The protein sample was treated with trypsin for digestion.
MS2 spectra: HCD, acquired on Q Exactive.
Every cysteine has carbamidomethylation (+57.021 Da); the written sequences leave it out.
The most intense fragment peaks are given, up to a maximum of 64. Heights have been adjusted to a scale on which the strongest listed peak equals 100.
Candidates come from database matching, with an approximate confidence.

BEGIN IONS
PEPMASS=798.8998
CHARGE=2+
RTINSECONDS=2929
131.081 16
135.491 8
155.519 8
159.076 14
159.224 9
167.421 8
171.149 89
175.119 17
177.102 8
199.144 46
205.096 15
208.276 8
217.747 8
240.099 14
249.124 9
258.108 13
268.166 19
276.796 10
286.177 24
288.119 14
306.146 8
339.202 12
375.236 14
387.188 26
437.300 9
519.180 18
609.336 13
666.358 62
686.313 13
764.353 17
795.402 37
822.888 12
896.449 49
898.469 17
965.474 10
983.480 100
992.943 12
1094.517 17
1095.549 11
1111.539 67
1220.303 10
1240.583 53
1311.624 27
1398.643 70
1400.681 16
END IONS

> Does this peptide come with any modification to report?
None to report.

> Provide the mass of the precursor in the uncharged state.
1595.785 Da, calculated as (m/z − 1.00728) × 2.

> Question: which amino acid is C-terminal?
That is arginine (R).

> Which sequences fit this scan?
VVSAEQSTEGSFSLR
Match probability: 99%

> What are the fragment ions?
- int. SA-CO, 131.081
- int. SA, 159.076
- a2+, 171.149
- y1+, 175.119
- b2+, 199.144
- int. EQ-H2O, 240.099
- int. EQ, 258.108
- b3-H2O+, 268.166
- b3+, 286.177
- int. SAE, 288.119
- b4-H2O+, 339.202
- y3+, 375.236
- int. VSAE, 387.188
- y5+, 609.336
- y6+, 666.358
- y7+, 795.402
- y8+, 896.449
- y9-H2O+, 965.474
- y9+, 983.480
- y10-NH3+, 1094.517
- y10+, 1111.539
- y11+, 1240.583
- y12+, 1311.624
- y13+, 1398.643

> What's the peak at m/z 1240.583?
You are looking at y11+ at m/z 1240.583, which corresponds to the last 11 residues (EQSTEGSFSLR), charge 1+.

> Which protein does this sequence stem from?
Latent-transforming growth factor beta-binding protein 1 (Ltbp1, Q8CG19), residues 311 to 325.